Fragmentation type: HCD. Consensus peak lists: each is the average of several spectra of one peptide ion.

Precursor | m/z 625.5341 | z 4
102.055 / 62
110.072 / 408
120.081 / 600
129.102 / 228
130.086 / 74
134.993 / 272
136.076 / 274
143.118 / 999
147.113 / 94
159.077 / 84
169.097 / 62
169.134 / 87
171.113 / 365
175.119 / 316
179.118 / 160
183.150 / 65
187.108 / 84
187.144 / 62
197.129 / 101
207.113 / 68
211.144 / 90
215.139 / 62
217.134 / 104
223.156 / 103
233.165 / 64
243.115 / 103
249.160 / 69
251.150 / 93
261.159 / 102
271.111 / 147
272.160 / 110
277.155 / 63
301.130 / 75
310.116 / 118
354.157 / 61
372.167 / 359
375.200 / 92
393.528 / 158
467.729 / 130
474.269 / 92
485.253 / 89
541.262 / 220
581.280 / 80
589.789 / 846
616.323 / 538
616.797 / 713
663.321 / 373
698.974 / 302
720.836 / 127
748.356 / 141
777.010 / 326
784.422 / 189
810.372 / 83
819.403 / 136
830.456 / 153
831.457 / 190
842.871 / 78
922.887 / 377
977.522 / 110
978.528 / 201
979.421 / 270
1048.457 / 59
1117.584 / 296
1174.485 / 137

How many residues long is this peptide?
Number of residues: 21.

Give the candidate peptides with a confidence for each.
- AVAYHIC(+57.02)EDDFPFSGSGRWER, 0.99

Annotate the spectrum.
102.055 -> imm E, 110.072 -> imm H, 120.081 -> imm F, 136.076 -> imm Y, 143.118 -> a2, 171.113 -> b2, 175.119 -> y1, 223.156 -> internal-HI-CO, 251.150 -> internal-HI, 301.130 -> internal-YH, 372.167 -> internal-AYH, 393.528 -> y10 3+, 467.729 -> y8 2+, 485.253 -> internal-AYHI, 541.262 -> y9 2+, 581.280 -> y10-NH3 2+, 589.789 -> y10 2+, 663.321 -> y11 2+, 698.974 -> y17 3+, 720.836 -> y12 2+, 777.010 -> y19 3+, 842.871 -> y14 2+, 922.887 -> y15 2+, 979.421 -> y16 2+, 1174.485 -> b10

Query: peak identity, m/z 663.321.
m/z 663.321 is labelled y11 2+, which refers to the last 11 residues (FPFSGSGRWER), charge 2+.

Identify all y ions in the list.
y1, y8, y9, y10, y11, y12, y14, y15, y16, y17 and y19.

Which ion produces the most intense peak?
mz=143.118; ion=a2; description=the first 2 residues (AV), charge 1+, minus CO